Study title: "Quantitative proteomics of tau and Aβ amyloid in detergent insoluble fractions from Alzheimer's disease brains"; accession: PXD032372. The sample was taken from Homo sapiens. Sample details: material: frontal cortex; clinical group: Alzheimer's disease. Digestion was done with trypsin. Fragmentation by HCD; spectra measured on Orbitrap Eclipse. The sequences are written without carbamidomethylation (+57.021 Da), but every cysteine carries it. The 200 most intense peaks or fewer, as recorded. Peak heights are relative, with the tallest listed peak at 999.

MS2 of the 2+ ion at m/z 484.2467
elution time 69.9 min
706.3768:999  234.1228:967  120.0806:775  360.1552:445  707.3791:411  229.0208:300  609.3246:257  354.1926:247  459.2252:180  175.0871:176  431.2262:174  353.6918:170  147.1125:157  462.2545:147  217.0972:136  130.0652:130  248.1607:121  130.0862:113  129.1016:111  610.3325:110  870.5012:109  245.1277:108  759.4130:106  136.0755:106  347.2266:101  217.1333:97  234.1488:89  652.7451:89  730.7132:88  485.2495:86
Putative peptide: NFPFDVTK
Estimated confidence: 0.99
Alternative assignments: none
Precursor mass error: -2.3 ppm
Intensity explained: 74%
Cleavages seen: 6 of 7
Precursor neutral mass: 966.479 Da
Interpreted peaks: 706.3768 [y6]; 234.1228 [a2]; 120.0806 [F immonium]; 360.1552 [internal PFD]; 707.3791 [y6 13C]; 609.3246 [y5]; 459.2252 [internal PFDV]; 353.6918 [y6^2]; 147.1125 [y1]; 462.2545 [y4]; 248.1607 [y2]; 130.0862 [y1-NH3]; 129.1016 [y1-H2O]; 610.3325 [y5 13C]; 245.1277 [internal FP]; 347.2266 [y3]; 217.1333 [internal FP-CO]